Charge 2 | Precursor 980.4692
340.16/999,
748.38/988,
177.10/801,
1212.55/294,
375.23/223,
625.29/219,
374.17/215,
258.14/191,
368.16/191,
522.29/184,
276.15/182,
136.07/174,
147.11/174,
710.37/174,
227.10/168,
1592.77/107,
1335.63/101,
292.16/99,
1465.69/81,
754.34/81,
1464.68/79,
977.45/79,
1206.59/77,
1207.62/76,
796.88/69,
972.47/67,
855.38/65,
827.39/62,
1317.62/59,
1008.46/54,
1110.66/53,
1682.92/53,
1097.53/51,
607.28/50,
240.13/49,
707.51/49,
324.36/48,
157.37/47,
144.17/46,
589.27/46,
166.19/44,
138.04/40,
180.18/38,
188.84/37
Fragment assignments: 340.16: a(2), 748.38: y(6), 177.10: a(1), 1212.55: b(9), 375.23: y(3), 625.29: b(4), 374.17: internal PEF, 258.14: y(2)-H2O, 368.16: b(2), 522.29: y(4), 276.15: y(2), 136.07: immonium Y, 147.11: y(1), 227.10: internal PE, 1592.77: y(13), 1335.63: y(11), 292.16: internal YK, 1465.69: y(12) 13C, 754.34: b(5), 1464.68: y(12), 977.45: y(8), 1206.59: y(10), 796.88: y(13)²⁺, 855.38: b(6), 1317.62: y(11)-H2O, 1097.53: b(8), 607.28: b(4)-H2O
Candidates: {"[+57.0215]-FYKEETKNDPEFVEK": "likely, 70%"}

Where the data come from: The sample comes from Phaeodactylum tricornutum. Experimental condition: material: cells. Digestion: trypsin. The spectra were recorded on Q Exactive Plus.